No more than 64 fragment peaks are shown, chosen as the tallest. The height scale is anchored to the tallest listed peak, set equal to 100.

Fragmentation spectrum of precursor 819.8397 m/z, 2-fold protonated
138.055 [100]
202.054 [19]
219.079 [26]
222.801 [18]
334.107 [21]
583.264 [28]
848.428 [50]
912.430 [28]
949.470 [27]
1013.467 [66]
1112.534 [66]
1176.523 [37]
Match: AM(+15.99)DEYTSEIFM(+15.99)GGR
Match probability: 0.90
Chemical formula: C68H103N17O26S2
Backbone bonds with an ion: 6 of 13
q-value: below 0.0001
Source protein: inositol-3-phosphate synthase (CHLRE_03g180250v5, A8IDE6)
Residues: 395-408
Protein's organism: Chlamydomonas reinhardtii
Labelled peaks: {"219.079": "b2", "334.107": "b3", "583.264": "y5", "848.428": "y8-CH4SO", "912.430": "y8", "949.470": "y9-CH4SO", "1013.467": "y9", "1112.534": "y10-CH4SO", "1176.523": "y10"}

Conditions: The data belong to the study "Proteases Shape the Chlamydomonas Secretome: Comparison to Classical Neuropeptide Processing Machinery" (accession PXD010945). The sample is from Chlamydomonas reinhardtii. Sample details: material: soluble secretome of mating gametes; extract: SDS-PAGE gel slice, tryptic digest. Digestion enzyme: trypsin. Instrument = Orbitrap Fusion.